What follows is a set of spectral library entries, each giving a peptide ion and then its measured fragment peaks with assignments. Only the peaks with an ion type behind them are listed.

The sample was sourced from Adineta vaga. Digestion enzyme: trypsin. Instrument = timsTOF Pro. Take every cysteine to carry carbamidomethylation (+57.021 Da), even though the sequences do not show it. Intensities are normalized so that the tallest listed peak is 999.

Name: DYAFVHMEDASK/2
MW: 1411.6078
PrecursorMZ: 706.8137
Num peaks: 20
251.10 172 a2
279.10 94 b2
350.13 207 b3
409.17 50 y7(2+)
497.21 104 b4
513.18 51 internal HMED
532.25 83 y9(2+)
549.25 46 y5
680.29 170 y6
733.33 120 b6
799.35 47 y7-H2O
817.35 434 y7
864.38 34 b7
916.42 223 y8
1063.48 129 y9
1108.45 55 b9
1134.52 80 y10
1179.48 62 b10
1297.60 126 y11
1412.61 999 parent
Estimated probability: 99%

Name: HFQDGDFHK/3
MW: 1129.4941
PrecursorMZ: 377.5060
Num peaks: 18
257.14 773 a2
266.16 207 y2-H2O
284.17 405 y2
285.13 999 b2
395.18 717 b3-H2O
400.16 214 internal DFH
413.19 474 b3
431.24 417 y3
457.18 222 internal GDFH
511.19 135 b4-NH3
528.22 228 b4
528.26 98 y4-H2O
546.27 196 y4
568.22 117 b5-NH3
603.29 487 y5
700.27 254 b6
718.32 294 y6
829.34 259 y7-NH3
Estimated probability: 99%

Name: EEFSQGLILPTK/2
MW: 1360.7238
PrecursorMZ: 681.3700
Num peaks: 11
248.16 112 y2
345.21 645 y3
458.30 409 y4
571.38 120 y5
660.26 354 b6-H2O
741.49 999 y7
791.36 256 b7
869.55 278 y8
904.45 288 b8
956.58 475 y9
1103.65 217 y10
Estimated probability: 99%

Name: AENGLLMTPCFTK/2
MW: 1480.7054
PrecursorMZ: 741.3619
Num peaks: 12
372.15 210 b4
398.24 132 internal NGLL
457.24 218 a5
485.24 177 b5
555.26 112 y4
598.32 143 b6
652.31 799 y5
732.37 115 parent-H2O(2+)
753.36 598 y6
884.40 999 y7
997.48 911 y8
1167.59 143 y10
Estimated probability: 99%